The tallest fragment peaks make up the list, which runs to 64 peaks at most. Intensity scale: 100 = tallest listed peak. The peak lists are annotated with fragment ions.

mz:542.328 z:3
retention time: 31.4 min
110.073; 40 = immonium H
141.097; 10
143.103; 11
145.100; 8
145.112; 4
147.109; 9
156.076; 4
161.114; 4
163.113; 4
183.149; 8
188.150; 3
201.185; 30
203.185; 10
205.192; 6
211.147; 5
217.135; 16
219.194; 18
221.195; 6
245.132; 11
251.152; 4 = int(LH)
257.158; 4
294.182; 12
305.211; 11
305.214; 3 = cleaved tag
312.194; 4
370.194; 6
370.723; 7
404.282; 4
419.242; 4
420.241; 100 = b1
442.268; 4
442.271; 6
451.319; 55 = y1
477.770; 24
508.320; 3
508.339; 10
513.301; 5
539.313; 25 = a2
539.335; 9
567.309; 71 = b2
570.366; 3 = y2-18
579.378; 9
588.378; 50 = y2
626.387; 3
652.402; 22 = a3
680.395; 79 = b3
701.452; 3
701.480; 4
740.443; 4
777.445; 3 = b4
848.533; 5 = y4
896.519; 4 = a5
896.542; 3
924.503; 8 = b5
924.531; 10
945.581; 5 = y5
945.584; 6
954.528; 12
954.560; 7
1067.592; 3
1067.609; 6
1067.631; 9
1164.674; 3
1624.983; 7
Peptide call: (+304.21)-DFLPFLHK(+304.21)
Chance of being right: 99%
Modifications: an iTRAQ 8-plex tag on the N-terminus and an iTRAQ 8-plex tag on K8 | Bond coverage: 7 of 7

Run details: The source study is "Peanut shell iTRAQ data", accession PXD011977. Biological source: Arachis hypogaea. Recorded for this sample: run type: fraction series; material: shell; extract: high-pH reversed-phase peptide fraction; itraq channels: mixed treatment conditions. Protease used: trypsin. The peptides were measured on TripleTOF 5600.